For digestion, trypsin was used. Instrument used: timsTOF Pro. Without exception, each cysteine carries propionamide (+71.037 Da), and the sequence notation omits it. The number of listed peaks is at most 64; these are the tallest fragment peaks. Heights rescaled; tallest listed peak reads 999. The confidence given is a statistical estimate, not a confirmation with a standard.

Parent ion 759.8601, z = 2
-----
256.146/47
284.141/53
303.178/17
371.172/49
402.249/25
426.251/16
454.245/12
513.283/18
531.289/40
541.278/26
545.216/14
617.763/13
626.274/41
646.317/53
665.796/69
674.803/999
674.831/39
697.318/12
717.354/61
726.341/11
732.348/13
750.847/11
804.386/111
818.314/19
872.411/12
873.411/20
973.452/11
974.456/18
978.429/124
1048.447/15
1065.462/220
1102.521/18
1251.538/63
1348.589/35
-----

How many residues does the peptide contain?
Its length is 13 residues.

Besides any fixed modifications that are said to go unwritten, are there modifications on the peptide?
No modification to report.

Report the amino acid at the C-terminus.
R, arginine.

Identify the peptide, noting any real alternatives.
GLPWSCSADEVQR - very strong

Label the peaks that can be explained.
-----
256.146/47 [PW-CO internal]
284.141/53 [PW internal]
303.178/17 [y(2)]
371.172/49 [PWS internal]
402.249/25 [y(3)]
426.251/16 [a(4)]
454.245/12 [b(4)]
513.283/18 [y(4)-H2O]
531.289/40 [y(4)]
541.278/26 [b(5)]
545.216/14 [PWSC internal]
617.763/13 [y(10)-NH3(2+)]
626.274/41 [y(10)(2+)]
646.317/53 [y(5)]
665.796/69 [y(11)-H2O(2+)]
674.803/999 [y(11)(2+)]
674.831/39 [unassigned]
697.318/12 [b(6)-H2O]
717.354/61 [y(6)]
726.341/11 [unassigned]
732.348/13 [unassigned]
750.847/11 [prec-H2O(2+)]
804.386/111 [y(7)]
818.314/19 [unassigned]
872.411/12 [unassigned]
873.411/20 [unassigned]
973.452/11 [unassigned]
974.456/18 [unassigned]
978.429/124 [y(8)]
1048.447/15 [y(9)-NH3]
1065.462/220 [y(9)]
1102.521/18 [unassigned]
1251.538/63 [y(10)]
1348.589/35 [y(11)]
-----

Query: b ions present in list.
b4 and b5.

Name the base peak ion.
The annotation at m/z 674.803 is y(11)(2+), which stands for the last 11 residues (PWSCSADEVQR), charge 2+.

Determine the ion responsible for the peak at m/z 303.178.
The ion y(2) accounts for m/z 303.178: the last 2 residues (QR), charge 1+.

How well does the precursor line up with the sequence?
That is an error of +8.1 ppm, since the calculated m/z is 759.8539.